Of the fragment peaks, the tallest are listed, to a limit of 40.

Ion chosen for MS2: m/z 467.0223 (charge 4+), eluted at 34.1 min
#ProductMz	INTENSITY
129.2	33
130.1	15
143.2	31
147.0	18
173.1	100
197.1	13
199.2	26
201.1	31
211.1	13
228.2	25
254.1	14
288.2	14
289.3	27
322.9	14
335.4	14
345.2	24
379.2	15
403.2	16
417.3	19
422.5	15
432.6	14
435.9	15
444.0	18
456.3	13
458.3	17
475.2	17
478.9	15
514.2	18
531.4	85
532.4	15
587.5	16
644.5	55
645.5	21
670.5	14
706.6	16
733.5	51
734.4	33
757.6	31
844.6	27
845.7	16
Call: VQLLHSQNTSLINQK(me)K - 80% or VQLLHSQNTSLINQKK(me) - 5%
Localization is not certain.
Fragment ions, assuming the first: 147.0: y_1 | 289.3: y_2 | 417.3: y_3 | 531.4: y_4 | 644.5: y_5 | 322.9: y_5++ | 757.6: y_6 | 379.2: y_6++ | 844.6: y_7 | 706.6: y_12++ | 228.2: b_2 | 129.2: y_1-H2O | 211.1: b_2-NH3 | 532.4: y_4 M+1 | 645.5: y_5 M+1 | 845.7: y_7 M+1

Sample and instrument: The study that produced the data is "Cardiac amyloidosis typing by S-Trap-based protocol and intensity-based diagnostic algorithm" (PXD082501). The biological material was derived from Homo sapiens. The sample: material: endomyocardial biopsy, amyloid-rich microdissected area; clinical group: cardiac amyloidosis; extract: S-Trap tryptic digest. The enzyme used for digestion was trypsin. For these measurements the instrument was Orbitrap Fusion and fragmentation was done by HCD. Fragment tolerance: 0.5 m/z.